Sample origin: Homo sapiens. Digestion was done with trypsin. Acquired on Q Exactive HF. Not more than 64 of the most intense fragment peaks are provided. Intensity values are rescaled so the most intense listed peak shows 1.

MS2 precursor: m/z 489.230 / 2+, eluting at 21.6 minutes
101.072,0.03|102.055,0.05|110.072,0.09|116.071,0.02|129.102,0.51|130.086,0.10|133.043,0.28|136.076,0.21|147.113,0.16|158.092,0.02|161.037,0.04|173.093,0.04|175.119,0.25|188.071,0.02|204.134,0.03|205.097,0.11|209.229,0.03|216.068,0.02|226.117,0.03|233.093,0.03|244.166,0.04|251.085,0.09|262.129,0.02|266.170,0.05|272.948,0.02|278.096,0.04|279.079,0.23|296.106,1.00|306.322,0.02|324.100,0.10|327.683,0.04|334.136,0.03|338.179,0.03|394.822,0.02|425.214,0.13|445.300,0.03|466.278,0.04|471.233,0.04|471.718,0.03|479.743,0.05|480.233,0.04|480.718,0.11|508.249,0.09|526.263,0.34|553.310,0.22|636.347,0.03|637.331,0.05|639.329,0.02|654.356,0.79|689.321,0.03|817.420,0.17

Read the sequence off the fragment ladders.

The neutral mass calculated from the precursor m/z 489.230 and charge 2+ is 976.445 Da.

Stepping through the y ions from the C-terminus, beginning from water plus a proton (19.018):
y1 147.113: +128.095 = K
y3 466.278: +319.165 = possibly R + Y (order not shown)
y4 553.310: +87.032 = S
y5 654.356: +101.046 = T
y6 817.420: +163.064 = Y
Step from the last y ion to MH+: 160.03 = C(+57.02)

That gives C(cam)YTS{319.165}K; these steps do not settle the rest.

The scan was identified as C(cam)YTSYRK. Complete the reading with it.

YR accounts for the 319.165 gap (calc. 319.164).
The peptide's calculated mass is 976.444 Da.

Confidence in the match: very strong, 99%
Ion assignments: 129.102 is y1-H2O+; 130.086 is y1-NH3+; 133.043 is a1+; 136.076 is Imm-Y; 147.113 is y1+; 296.106 is a2+; 324.100 is b2+; 327.683 is y5++; 466.278 is y3+; 480.718 is precursor-NH3++; 508.249 is int. TSYR; 553.310 is y4+; 636.347 is y5-H2O+; 637.331 is y5-NH3+; 654.356 is y5+; 817.420 is y6+